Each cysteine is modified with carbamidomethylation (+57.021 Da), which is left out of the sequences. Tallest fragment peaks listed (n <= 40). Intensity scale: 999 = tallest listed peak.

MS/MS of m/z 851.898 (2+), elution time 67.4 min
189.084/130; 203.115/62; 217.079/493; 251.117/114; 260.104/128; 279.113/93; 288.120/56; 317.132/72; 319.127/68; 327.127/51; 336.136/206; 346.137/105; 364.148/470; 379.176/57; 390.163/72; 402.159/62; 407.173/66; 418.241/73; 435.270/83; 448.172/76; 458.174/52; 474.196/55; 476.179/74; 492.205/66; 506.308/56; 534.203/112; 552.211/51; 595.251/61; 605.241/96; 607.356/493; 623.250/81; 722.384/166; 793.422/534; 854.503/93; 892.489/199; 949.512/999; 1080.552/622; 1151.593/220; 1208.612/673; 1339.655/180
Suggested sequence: SEFMGAMGVADTAFIR
Confidence in the match: confident, 99%
Monoisotopic mass: 1701.7855 Da
Explained intensity: 84%
Backbone bonds with an ion: 12 of 15
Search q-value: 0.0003
From protein: Internal virion protein (gp37, A9J7C5)
Position in protein: 817-832
Observed mass: 1701.781 Da
Stretches of unproven order: S1-E2, F14-R16
Peaks accounted for: 189.084 [a2], 217.079 [b2], 288.120 [int ADT], 336.136 [int FMG], 346.137 [b3-H2O], 364.148 [b3], 407.173 [int FMGA], 418.241 [y3-NH3], 435.270 [y3], 506.308 [y4], 534.203 [b5-H2O], 552.211 [b5], 595.251 [a6], 605.241 [b6-H2O], 607.356 [y5], 623.250 [b6], 722.384 [y6], 793.422 [y7], 892.489 [y8], 949.512 [y9], 1080.552 [y10], 1151.593 [y11], 1208.612 [y12], 1339.655 [y13]

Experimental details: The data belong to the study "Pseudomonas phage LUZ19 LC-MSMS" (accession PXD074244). The sample was prepared from Pseudomonas phage LUZ19. Proteolytic enzyme: trypsin. The mass spectrometer used for acquisition was impact II.